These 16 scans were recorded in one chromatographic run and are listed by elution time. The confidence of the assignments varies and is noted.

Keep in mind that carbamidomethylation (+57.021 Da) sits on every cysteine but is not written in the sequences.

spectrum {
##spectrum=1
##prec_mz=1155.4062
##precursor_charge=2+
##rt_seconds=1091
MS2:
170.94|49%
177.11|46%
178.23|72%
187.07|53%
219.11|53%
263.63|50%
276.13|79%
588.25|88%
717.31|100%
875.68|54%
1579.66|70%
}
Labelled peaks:
588.25: y5
717.31: y6
219.11: b2
276.13: b3
187.07: int(GE)
Proposed peptide: AFGESSTES(ph)DEDEEEGCSHK
Confidence: very low
Competing matches: AFGESS(ph)TESDEDEEEGCSHK (very low); AFGESST(ph)ESDEDEEEGCSHK (very low); AFGES(ph)STESDEDEEEGCSHK (very low)
Precursor neutral mass: 2308.798 Da

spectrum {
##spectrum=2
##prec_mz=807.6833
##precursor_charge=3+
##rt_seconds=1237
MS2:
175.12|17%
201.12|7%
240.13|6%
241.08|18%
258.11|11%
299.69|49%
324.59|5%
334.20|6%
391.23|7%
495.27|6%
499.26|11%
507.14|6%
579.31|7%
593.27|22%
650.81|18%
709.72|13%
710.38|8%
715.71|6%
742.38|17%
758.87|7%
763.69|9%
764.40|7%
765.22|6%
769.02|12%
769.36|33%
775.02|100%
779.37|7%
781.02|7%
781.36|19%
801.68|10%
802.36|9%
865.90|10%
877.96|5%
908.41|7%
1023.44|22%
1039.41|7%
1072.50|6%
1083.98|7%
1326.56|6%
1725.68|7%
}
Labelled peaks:
175.12: y1
299.69: y5²⁺
593.27: b5
779.37: b7
908.41: b8
1023.44: b9
1326.56: b12
334.20: y6-H3PO4²⁺
391.23: y7-H3PO4²⁺
499.26: y9-H3PO4²⁺
650.81: y12-H3PO4²⁺
865.90: y16-H3PO4²⁺
1083.98: y20-H3PO4²⁺
1725.68: b16-H3PO4
775.02: p-H3PO4³⁺
801.68: p-H2O³⁺
Proposed peptide: RASYDSVEDSSESENS(ph)PVARR
Confidence: very high
Chemical formula: C93H150N31O43P
Precursor neutral mass: 2420.028 Da
Order not fixed by the main ion series: R1-D5, S6-V7, S10-E12, S13-S16, P17-R20

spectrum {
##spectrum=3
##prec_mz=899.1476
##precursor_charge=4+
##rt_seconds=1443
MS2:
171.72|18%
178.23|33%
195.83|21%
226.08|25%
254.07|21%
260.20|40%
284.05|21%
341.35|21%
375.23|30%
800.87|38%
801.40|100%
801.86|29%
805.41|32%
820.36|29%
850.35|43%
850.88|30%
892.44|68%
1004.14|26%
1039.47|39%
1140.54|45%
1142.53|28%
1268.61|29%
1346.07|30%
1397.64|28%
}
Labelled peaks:
260.20: y2
375.23: y3
805.41: y8
892.44: y9
1140.54: y11
1268.61: y12
1397.64: y13
Proposed peptide: S(ph)SSKDSRPSQAAGDNQGDEAKEQTFSGGTSQDIK
Confidence: very low
Competing matches: SSSKDSRPS(ph)QAAGDNQGDEAKEQTFSGGTSQDIK (very low); SSSKDS(ph)RPSQAAGDNQGDEAKEQTFSGGTSQDIK (very low); SS(ph)SKDSRPSQAAGDNQGDEAKEQTFSGGTSQDIK (very low)
Precursor neutral mass: 3592.561 Da

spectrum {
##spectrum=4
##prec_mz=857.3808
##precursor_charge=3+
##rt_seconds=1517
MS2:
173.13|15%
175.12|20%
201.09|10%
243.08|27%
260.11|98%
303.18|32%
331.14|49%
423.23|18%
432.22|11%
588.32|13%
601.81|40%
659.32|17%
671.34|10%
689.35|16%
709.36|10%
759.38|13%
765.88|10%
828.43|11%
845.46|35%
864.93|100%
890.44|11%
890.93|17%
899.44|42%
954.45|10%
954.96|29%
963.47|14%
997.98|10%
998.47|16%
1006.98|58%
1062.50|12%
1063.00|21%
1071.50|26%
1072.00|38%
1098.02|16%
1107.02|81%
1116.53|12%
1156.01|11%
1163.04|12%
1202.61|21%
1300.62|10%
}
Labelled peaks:
175.12: y1
303.18: y2
432.22: y3
588.32: y4
845.46: y6
423.23: y6²⁺
1202.61: y9
601.81: y9²⁺
659.32: y10²⁺
765.88: y12²⁺
864.93: y14²⁺
1156.01: y19²⁺
260.11: b2
331.14: b3
828.43: y6-NH3
1300.62: y10-NH3
899.44: y15-H3PO4²⁺
963.47: y16-H3PO4²⁺
1006.98: y17-H3PO4²⁺
1107.02: y19-H3PO4²⁺
243.08: b2-NH3
201.09: int(AE)
Proposed peptide: MQAESQS(ph)PTNVDLEDKEREQR
Confidence: very high
Chemical formula: C99H165N32O44PS
Precursor neutral mass: 2569.121 Da
Order not fixed by the main ion series: M1-Q2, E4-S7, P8-T9, N10-V11, L13-D15, K16-E17

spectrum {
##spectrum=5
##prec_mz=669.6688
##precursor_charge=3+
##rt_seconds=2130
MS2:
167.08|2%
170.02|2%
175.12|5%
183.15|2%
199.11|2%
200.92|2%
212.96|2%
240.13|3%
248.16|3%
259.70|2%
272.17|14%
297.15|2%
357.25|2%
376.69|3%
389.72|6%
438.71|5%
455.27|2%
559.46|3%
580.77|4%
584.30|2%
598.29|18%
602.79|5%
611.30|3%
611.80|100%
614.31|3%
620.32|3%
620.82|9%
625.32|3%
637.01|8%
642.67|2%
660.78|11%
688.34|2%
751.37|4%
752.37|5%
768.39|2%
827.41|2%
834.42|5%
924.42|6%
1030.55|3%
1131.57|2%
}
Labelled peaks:
357.25: y3
834.42: y8
1030.55: y10
1131.57: y11
297.15: b4²⁺
438.71: b7²⁺
248.16: b4-H3PO4²⁺
389.72: b7-H3PO4²⁺
637.01: p-H3PO4³⁺
Proposed peptide: RRIS(ph)PADTPVSESSSPLK
Confidence: high
Chemical formula: C81H140N25O32P
Precursor neutral mass: 2005.985 Da
Order not fixed by the main ion series: R1-S4, P5-D7, P9-V10, S11-S15, P16-K18

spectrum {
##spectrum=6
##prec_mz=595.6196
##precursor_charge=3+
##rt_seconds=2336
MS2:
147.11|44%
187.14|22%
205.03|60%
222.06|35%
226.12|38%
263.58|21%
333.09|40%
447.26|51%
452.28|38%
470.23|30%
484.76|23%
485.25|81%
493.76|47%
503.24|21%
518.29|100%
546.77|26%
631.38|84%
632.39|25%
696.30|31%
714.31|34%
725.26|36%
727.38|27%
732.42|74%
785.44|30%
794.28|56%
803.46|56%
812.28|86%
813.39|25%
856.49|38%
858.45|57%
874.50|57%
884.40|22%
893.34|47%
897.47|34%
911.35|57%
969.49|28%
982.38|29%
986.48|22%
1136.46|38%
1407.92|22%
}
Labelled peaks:
147.11: y1
447.26: y4
518.29: y5
631.38: y6
732.42: y7
803.46: y8
874.50: y9
725.26: b6
812.28: b7
911.35: b8
982.38: b9
785.44: y8-H2O
856.49: y9-H2O
714.31: b7-H3PO4
794.28: b7-H2O
813.39: b8-H3PO4
893.34: b8-H2O
884.40: b9-H3PO4
1136.46: b11-H2O
Proposed peptide: KGS(ph)EQDSVAATLATAQK
Confidence: very high
Chemical formula: C70H122N21O31P
Precursor neutral mass: 1783.837 Da
Order not fixed by the main ion series: K1-D6, T14-Q16

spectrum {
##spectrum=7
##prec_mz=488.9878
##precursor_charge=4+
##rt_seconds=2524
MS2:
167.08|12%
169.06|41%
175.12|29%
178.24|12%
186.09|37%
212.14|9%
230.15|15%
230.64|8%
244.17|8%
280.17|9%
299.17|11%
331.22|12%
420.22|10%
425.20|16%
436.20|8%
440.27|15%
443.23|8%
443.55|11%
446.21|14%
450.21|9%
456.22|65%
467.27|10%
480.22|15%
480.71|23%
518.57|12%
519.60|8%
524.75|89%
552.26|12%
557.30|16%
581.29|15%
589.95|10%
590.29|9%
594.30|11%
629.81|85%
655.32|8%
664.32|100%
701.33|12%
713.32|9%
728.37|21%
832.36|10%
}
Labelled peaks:
175.12: y1
331.22: y2
230.64: y3²⁺
425.20: y6²⁺
524.75: y8²⁺
581.29: y9²⁺
629.81: y10²⁺
420.22: y10³⁺
713.32: y11²⁺
518.57: y12³⁺
552.26: y13³⁺
589.95: y14³⁺
186.09: b2
299.17: b3
701.33: y5-NH3
832.36: y6-NH3
480.22: y7-H2O²⁺
480.71: y7-NH3²⁺
664.32: y11-H3PO4²⁺
728.37: y12-H3PO4²⁺
169.06: b2-NH3
212.14: int(TK-H2O)
230.15: int(TK)
Proposed peptide: GQLTKS(ph)PLAQMEEERR
Confidence: very high
Chemical formula: C77H134N25O30PS
Precursor neutral mass: 1951.922 Da
Order not fixed by the main ion series: G1-Q2, A9-Q10, M11-E13

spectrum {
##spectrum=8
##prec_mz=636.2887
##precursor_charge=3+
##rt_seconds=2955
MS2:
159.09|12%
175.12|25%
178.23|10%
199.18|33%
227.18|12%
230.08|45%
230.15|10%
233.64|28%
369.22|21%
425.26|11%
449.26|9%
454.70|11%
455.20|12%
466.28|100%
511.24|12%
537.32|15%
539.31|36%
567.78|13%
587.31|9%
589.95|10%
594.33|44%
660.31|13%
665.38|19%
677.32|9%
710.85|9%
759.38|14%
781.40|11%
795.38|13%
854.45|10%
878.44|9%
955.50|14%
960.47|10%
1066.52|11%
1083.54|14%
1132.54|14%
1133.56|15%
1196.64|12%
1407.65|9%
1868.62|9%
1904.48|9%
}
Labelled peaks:
175.12: y1
369.22: y3
466.28: y4
233.64: y4²⁺
537.32: y5
594.33: y6
665.38: y7
230.08: b2
677.32: b6
449.26: y4-NH3
1132.54: y11-H3PO4
230.15: int(TK)
159.09: imm(W)
1133.56: y11-H3PO4 iso1
Proposed peptide: DNFTKAPS(ph)WDAGAPPPR
Confidence: very high
Chemical formula: C82H120N23O28P
Precursor neutral mass: 1905.844 Da
Order not fixed by the main ion series: D1-N2, F3-A6, P7-D10

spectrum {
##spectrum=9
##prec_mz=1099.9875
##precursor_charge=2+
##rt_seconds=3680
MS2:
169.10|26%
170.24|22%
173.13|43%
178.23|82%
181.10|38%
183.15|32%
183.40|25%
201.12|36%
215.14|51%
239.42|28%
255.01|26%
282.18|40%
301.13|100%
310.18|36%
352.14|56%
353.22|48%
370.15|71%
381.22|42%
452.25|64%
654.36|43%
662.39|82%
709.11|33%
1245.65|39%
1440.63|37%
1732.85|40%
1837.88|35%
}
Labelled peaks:
310.18: y2
381.22: y3
452.25: y4
662.39: y6
301.13: b2
370.15: b3-H3PO4
282.18: int(PIA)
353.22: int(PIAA)
Proposed peptide: HYS(ph)PEDELSAEAQPIAAYK
Confidence: high
Chemical formula: C94H140N23O36P
Precursor neutral mass: 2197.960 Da
Order not fixed by the main ion series: H1-Y2, S3-Q13, P14-I15, Y18-K19

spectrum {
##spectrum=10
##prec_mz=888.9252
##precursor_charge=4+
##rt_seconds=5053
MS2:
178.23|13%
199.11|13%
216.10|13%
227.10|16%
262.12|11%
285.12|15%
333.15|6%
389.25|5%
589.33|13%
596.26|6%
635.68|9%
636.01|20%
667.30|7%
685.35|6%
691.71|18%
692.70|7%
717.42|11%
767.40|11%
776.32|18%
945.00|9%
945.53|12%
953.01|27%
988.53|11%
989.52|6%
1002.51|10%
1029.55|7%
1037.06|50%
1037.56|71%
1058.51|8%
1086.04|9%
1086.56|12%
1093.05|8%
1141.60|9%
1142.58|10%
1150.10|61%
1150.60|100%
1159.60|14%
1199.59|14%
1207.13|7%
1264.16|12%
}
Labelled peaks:
389.25: y3
589.33: y5
717.42: y6
945.53: y8
1086.04: y19²⁺
216.10: b2
953.01: y17-H3PO4²⁺
988.53: y18-H3PO4²⁺
1037.06: y19-H3PO4²⁺
1150.10: y21-H3PO4²⁺
285.12: b3-H3PO4
333.15: int(NAF)
1037.56: y19-H3PO4²⁺ iso1
1150.60: y21-H3PO4²⁺ iso1
Proposed peptide: SQS(ph)LTNAFNLPEPAPPRPSLS(ph)QDEVKAETIR
Confidence: low
Competing matches: SQS(ph)LTNAFNLPEPAPPRPS(ph)LSQDEVKAETIR (very low); SQSLT(ph)NAFNLPEPAPPRPSLS(ph)QDEVKAETIR (very low); SQSLT(ph)NAFNLPEPAPPRPS(ph)LSQDEVKAETIR (very low)
Precursor neutral mass: 3551.672 Da

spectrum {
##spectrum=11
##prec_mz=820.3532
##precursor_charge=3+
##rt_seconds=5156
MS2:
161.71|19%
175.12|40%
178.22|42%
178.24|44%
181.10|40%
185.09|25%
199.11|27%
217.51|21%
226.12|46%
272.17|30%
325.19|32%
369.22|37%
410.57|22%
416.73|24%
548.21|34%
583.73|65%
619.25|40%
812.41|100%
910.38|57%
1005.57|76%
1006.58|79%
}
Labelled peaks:
175.12: y1
272.17: y2
369.22: y3
910.38: y8
548.21: b10²⁺
583.73: b11²⁺
619.25: b12²⁺
812.41: y8-H3PO4
325.19: int(AVPG)
Proposed peptide: SHSFDMGDFAAAAAAVPGGYS(ph)PPR
Confidence: high
Chemical formula: C105H152N29O36PS
Precursor neutral mass: 2458.038 Da
Order not fixed by the main ion series: S1-A10, A13-V16, P17-S21

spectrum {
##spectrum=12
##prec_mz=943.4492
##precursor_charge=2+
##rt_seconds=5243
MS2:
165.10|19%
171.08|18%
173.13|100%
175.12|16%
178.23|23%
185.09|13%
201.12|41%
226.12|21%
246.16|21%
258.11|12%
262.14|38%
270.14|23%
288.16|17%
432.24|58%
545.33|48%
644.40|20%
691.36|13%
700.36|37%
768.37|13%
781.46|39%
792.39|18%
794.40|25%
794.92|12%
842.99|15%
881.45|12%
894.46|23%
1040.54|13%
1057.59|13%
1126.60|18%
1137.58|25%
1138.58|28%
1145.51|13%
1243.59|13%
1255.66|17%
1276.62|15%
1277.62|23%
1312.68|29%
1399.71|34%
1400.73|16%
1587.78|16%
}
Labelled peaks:
262.14: y2
432.24: y4
545.33: y5
644.40: y6
781.46: y7
1057.59: y9
201.12: b2
288.16: b3
1255.66: y11-H3PO4
1312.68: y12-H3PO4
700.36: y13-H3PO4²⁺
794.40: y15-H3PO4²⁺
270.14: b3-H2O
1243.59: b12-H3PO4
173.13: a2
894.46: p-H3PO4²⁺
Proposed peptide: SLSTSGES(ph)LYHVLGLDK
Confidence: high
Chemical formula: C79H129N20O31P
Precursor neutral mass: 1884.884 Da
Order not fixed by the main ion series: S1-L2, T4-S8, L9-Y10, G14-L15, D16-K17

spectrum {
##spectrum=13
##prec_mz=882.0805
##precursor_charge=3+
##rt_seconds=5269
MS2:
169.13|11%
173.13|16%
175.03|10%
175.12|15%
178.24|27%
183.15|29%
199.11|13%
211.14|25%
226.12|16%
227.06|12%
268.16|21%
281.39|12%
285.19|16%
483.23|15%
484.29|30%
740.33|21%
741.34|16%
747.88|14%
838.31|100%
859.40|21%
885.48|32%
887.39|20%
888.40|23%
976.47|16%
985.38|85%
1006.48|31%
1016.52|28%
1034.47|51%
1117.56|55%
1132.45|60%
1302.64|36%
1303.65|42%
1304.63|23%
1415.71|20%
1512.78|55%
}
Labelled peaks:
484.29: y4
885.48: y8
1016.52: y9
1117.56: y10
1302.64: y12
1415.71: y13
1512.78: y14
838.31: b7
985.38: b8
1132.45: b9
747.88: y14-H2O²⁺
483.23: b5-H3PO4
740.33: b7-H3PO4
887.39: b8-H3PO4
1034.47: b9-H3PO4
183.15: int(PL-CO)
211.14: int(PL)
268.16: int(PLG)
888.40: b8-H3PO4 iso1
1303.65: y12 iso1
Proposed peptide: RAS(ph)ADEQFFPLGQTMSNSLHSIK
Confidence: high
Chemical formula: C111H175N32O39PS
Precursor neutral mass: 2643.220 Da
Order not fixed by the main ion series: R1-Q7, G12-Q13, S16-L19, H20-K23

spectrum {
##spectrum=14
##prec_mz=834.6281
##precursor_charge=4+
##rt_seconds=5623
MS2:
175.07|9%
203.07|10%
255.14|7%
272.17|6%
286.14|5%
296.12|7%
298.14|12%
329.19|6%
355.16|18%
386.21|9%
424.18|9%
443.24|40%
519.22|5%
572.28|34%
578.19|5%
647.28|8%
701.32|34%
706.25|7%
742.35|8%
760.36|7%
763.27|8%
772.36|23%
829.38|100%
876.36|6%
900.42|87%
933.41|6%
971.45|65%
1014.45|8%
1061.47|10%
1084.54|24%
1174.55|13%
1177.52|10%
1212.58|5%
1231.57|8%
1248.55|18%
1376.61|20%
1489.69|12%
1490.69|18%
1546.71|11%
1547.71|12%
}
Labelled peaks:
272.17: y2
329.19: y3
386.21: y4
443.24: y5
572.28: y6
701.32: y7
772.36: y8
829.38: y9
900.42: y10
971.45: y11
1084.54: y12
1212.58: y13
203.07: b2
1014.45: b9
1177.52: b10
1248.55: b11
1376.61: b12
1489.69: b13
1546.71: b14
255.14: y2-NH3
298.14: b3-H2O
355.16: b4-H2O
175.07: a2
286.14: int(LGD)
578.19: int(PSS(ph)PE)
706.25: int(PSS(ph)PEQ)
1490.69: b13 iso1
1547.71: b14 iso1
Proposed peptide: DSLGDFIEHYAQLGPSS(ph)PEQLAAGAEEGGGPR
Confidence: moderate
Competing matches: DSLGDFIEHYAQLGPS(ph)SPEQLAAGAEEGGGPR (very low)
Precursor neutral mass: 3334.483 Da

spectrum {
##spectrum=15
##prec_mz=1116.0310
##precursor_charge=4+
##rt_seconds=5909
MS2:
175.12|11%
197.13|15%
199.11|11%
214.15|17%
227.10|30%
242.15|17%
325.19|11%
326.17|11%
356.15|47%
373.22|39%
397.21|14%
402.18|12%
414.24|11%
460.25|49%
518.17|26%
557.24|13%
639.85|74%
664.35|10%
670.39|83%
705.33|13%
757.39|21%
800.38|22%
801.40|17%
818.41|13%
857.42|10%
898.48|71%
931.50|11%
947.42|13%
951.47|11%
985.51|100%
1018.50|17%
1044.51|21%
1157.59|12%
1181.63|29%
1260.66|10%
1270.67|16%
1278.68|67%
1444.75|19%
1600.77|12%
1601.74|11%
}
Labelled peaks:
175.12: y1
373.22: y3
460.25: y4
670.39: y6
898.48: y8
985.51: y9
1181.63: y11
1278.68: y12
639.85: y12²⁺
1600.77: y29²⁺
242.15: b2
414.24: b4
325.19: b3-H2O
326.17: b3-NH3
397.21: b4-NH3
557.24: b5-NH3
800.38: b14-H2O²⁺
857.42: b15-NH3²⁺
214.15: a2
197.13: int(PV)
199.11: int(PT)
227.10: int(PE)
356.15: int(PEE)
705.33: int(PHNVQE)
Proposed peptide: QLTACPELPHNVQEILGLAQPEEPSS(ph)PS(ph)PPVSPMPLSPTR
Confidence: moderate
Competing matches: QLTACPELPHNVQEILGLAQPEEPS(ph)SPS(ph)PPVSPMPLSPTR (very low); QLTACPELPHNVQEILGLAQPEEPS(ph)S(ph)PSPPVSPMPLSPTR (very low)
Precursor neutral mass: 4460.095 Da

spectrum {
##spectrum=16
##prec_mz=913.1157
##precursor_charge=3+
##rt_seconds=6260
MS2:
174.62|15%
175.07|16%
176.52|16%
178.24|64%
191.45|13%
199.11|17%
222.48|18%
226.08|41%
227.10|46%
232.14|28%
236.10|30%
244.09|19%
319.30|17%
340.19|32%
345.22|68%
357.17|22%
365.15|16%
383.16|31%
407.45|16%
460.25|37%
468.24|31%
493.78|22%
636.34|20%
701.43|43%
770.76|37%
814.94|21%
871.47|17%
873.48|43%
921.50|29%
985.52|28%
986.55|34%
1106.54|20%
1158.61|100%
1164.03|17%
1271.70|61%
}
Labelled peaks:
232.14: y2
345.22: y3
460.25: y4
701.43: y6
873.48: y8
986.55: y9
493.78: y9²⁺
1158.61: y11
1271.70: y12
636.34: y12²⁺
921.50: y17²⁺
985.52: y18²⁺
175.07: b2
244.09: b3-H2O
199.11: int(PE-CO)
227.10: int(PE)
340.19: int(PEL)
357.17: int(LQD)
468.24: int(PELQ)
Proposed peptide: SSSS(ph)PELQTLQDILGDLGDKIDIGR
Confidence: low
Competing matches: SSS(ph)SPELQTLQDILGDLGDKIDIGR (very low)
Precursor neutral mass: 2736.325 Da

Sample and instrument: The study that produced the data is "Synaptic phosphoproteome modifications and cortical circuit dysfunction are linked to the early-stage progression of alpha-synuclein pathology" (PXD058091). The sample comes from Mus musculus. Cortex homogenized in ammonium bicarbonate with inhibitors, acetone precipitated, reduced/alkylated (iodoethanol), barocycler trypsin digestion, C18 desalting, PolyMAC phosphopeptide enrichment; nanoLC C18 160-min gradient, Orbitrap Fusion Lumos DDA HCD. Sample details: strain: C57; material: sensorimotor cortex homogenate; treatment: alpha-synuclein preformed fibrils; time: 3 months post-injection; extract: phosphopeptide enrichment (PolyMAC). Protease for the digest: trypsin. The spectra come from Orbitrap Fusion Lumos, and fragmentation was by HCD.